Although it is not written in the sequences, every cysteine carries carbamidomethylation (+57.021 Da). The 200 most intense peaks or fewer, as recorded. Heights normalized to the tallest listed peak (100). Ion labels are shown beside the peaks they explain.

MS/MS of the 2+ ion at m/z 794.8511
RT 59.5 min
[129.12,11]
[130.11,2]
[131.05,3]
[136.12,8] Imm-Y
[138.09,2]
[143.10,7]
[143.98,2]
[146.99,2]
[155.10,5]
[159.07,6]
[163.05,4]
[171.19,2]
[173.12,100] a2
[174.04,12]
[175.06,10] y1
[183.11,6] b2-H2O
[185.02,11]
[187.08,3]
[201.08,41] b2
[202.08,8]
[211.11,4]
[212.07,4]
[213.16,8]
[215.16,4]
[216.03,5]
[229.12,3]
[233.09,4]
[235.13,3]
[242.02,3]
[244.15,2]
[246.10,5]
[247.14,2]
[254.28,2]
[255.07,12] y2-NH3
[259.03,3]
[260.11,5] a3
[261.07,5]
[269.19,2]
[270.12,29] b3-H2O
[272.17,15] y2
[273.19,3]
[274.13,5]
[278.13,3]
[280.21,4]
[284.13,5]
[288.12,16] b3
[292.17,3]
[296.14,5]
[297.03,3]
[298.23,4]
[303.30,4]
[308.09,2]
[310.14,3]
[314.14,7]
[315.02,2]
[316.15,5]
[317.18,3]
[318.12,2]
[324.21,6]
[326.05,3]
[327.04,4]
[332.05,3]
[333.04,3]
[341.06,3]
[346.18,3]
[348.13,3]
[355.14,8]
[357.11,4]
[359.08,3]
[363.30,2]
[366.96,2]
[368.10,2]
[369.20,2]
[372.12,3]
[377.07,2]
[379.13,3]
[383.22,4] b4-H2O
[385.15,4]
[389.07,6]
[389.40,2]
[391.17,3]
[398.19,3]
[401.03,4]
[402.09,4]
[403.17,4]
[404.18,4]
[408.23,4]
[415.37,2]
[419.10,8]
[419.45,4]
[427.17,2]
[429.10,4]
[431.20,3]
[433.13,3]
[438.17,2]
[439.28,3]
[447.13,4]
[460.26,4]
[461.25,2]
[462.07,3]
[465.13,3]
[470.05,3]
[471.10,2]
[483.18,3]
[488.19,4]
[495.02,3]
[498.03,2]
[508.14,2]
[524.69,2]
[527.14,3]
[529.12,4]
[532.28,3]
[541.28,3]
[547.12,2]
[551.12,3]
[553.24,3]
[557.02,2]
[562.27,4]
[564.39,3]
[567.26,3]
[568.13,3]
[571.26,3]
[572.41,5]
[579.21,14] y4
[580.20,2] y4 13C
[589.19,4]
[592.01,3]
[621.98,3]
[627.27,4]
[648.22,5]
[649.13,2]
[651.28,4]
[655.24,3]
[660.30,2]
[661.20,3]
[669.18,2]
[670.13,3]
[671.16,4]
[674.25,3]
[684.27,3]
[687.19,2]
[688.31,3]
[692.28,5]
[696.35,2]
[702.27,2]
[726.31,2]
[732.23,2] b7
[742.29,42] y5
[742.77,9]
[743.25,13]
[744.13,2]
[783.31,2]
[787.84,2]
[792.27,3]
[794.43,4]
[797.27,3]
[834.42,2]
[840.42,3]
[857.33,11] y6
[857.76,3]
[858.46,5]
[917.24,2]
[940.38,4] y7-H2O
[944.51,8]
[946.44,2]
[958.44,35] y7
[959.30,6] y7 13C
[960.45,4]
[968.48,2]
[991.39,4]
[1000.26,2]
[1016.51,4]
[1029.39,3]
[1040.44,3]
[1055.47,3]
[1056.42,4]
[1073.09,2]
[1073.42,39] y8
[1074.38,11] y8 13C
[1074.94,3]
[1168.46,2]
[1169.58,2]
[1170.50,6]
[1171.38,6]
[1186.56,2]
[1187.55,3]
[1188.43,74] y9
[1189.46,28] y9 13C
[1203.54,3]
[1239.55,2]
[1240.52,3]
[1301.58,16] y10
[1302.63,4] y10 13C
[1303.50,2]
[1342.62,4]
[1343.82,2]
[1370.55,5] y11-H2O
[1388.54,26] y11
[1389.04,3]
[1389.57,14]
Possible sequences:
- SLSLDDTDYCFPR	0.99
PTMs: only the fixed ones | Elemental formula: C68H101N17O25S | Monoisotopic mass: 1587.6875 Da | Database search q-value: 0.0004 | Neutral mass: 1587.688 Da

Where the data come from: For digestion, trypsin was used. These are HCD spectra. Expect fragment mass errors of up to 0.5 m/z.